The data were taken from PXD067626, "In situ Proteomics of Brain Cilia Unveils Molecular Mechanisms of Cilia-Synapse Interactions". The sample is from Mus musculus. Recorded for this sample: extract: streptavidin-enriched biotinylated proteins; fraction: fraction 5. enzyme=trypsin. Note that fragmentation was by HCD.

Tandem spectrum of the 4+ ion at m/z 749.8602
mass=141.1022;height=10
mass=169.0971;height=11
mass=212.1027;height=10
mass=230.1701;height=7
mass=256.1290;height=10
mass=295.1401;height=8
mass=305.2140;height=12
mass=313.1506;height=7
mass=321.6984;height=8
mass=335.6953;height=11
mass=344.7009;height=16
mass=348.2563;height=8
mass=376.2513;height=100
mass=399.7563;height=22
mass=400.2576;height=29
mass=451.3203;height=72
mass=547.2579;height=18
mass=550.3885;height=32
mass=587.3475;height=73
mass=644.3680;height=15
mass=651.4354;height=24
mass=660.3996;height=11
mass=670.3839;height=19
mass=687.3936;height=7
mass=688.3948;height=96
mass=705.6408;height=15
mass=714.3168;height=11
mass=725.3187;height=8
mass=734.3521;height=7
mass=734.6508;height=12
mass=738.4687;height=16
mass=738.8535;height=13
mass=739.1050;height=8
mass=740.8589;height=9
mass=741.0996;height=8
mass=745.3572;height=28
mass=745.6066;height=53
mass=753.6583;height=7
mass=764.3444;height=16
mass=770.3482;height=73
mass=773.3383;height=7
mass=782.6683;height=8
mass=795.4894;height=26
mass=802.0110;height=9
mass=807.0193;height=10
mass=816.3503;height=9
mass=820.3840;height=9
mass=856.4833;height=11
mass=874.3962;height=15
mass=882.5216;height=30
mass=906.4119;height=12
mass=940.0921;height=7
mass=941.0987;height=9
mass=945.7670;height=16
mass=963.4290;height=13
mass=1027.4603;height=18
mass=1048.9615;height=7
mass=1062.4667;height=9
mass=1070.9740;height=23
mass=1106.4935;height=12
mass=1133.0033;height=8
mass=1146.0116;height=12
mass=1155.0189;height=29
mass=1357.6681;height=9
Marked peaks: no assignments
Best candidate: no peptide assigned